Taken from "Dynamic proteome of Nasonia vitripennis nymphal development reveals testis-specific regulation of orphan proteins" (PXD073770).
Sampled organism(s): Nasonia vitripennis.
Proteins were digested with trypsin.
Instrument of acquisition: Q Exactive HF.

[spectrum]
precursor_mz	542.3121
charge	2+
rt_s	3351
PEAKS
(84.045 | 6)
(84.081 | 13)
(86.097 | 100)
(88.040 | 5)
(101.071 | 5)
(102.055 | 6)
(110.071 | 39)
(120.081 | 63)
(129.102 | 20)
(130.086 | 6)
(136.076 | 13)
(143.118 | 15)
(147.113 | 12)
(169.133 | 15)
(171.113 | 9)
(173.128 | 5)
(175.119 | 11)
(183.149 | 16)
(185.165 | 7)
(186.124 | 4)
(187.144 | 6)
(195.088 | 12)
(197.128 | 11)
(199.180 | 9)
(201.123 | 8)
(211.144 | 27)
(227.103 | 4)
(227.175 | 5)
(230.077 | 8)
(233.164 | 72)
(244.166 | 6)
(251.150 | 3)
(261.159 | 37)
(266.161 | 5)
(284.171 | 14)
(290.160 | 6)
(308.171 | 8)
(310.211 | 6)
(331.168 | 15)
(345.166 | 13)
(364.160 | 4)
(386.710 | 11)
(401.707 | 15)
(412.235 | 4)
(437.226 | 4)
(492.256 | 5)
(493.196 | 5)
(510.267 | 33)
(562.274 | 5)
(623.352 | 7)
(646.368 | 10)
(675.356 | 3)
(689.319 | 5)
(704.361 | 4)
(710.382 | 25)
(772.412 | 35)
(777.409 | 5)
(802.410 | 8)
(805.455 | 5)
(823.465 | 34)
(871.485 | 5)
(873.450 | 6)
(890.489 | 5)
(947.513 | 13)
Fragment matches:
mz,ion
84.045,imm(E-H2O)
84.081,imm(K-NH3)
86.097,imm(L/I)
102.055,imm(E)
110.071,imm(H)
120.081,imm(F)
129.102,y1-H2O
130.086,y1-NH3
147.113,y1
173.128,internal LS-CO
199.180,internal LL-CO
201.123,internal LS
227.103,internal PE
227.175,internal LL
233.164,a2
261.159,b2
266.161,y2-H2O
284.171,y2
364.160,internal PEH
412.235,y7²⁺
492.256,y4-H2O
510.267,y4
623.352,y5
710.382,y6
805.455,y7-H2O
823.465,y7
ID: FLLSLPEHK - firm
Modifications: none; Monoisotopic mass: 1082.6124 Da; Bonds covered: 6 of 8; Protein: 26S proteasome non-ATPase regulatory subunit 6 (100123673, A0A7M7LK01); Protein positions: 24-32; Protein's organism: Nasonia vitripennis; Observed mass: 1082.610 Da; Residues whose order the peaks leave open: F1-L2, P6-E7
Probable co-eluting peptide: LPVPLQVC(cam)R, charge 2, m/z 541.31; its peaks: y1 175.119, b2 211.144, b3 310.211, y4 562.274, y5 675.356, y6 772.412, y7 871.485